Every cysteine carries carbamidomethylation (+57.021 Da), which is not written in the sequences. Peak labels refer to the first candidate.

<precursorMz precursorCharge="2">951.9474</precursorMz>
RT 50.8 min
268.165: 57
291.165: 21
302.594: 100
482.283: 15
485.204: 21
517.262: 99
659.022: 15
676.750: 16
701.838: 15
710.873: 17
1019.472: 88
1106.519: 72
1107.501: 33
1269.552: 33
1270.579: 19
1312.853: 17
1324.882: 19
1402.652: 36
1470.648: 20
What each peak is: 291.165 -> y3+ +GSK | 517.262 -> y5+ +PE | 1019.472 -> y9+ | 1106.519 -> y10+ +S | 1269.552 -> y11+ +Y | 1470.648 -> y13+ +SN | 268.165 -> b3-H2O+
ID: ATIFSNYSPYNQPEGSK, probability 0.90
Mods: none | Theoretical neutral mass: 1901.8796 Da | Backbone bonds with an ion: 6 of 16 | Taxon: Aspergillus brasiliensis | Order taken from the database: A1-F4, S5-N6, P9-Q12, P13-E14, G15-K17

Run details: This sample is of Aspergillus brasiliensis CBS 101740 origin. The sample: strain: CBS 101740; material: conidia; treatment: untreated control; dose: 0 J/cm2. Proteolytic enzyme: trypsin. The instrument in this experiment was Q Exactive HF.